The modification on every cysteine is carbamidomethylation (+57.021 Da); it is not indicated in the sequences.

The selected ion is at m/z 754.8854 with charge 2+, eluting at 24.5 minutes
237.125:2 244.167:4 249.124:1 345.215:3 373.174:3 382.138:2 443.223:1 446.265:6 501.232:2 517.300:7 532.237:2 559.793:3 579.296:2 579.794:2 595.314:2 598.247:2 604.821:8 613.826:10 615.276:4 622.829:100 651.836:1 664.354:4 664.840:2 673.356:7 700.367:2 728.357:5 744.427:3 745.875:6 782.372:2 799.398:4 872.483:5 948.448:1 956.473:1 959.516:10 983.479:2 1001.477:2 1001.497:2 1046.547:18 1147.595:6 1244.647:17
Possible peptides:
1. YTPTSSQNIATTPK	confident
Elemental formula: C65H105N17O24; Monoisotopic mass: 1507.7518 Da; Precursor error: +2.9 ppm; Matched intensity: 83%; Order not fixed by the main ion series: N8-I9, P13-K14
Peak labels: 237.125 a2 | 244.167 y2 | 345.215 y3 | 373.174 internal PTSS | 443.223 internal SQNI | 446.265 y4 | 501.232 internal PTSSQ | 517.300 y5 | 532.237 b5-H2O | 613.826 y12-H2O^2+ | 615.276 internal PTSSQN | 622.829 y12^2+ | 664.354 y13-H2O^2+ | 664.840 y13-NH3^2+ | 673.356 y13^2+ | 744.427 y7 | 745.875 parent-H2O^2+ | 872.483 y8 | 959.516 y9 | 1046.547 y10 | 1147.595 y11 | 1244.647 y12

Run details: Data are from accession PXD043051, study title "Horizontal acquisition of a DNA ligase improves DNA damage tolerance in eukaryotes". Organism(s): Adineta vaga. Conditions of this sample: material: whole animal soluble protein extract. The digesting enzyme was trypsin. The mass spectrometer used for acquisition was timsTOF Pro.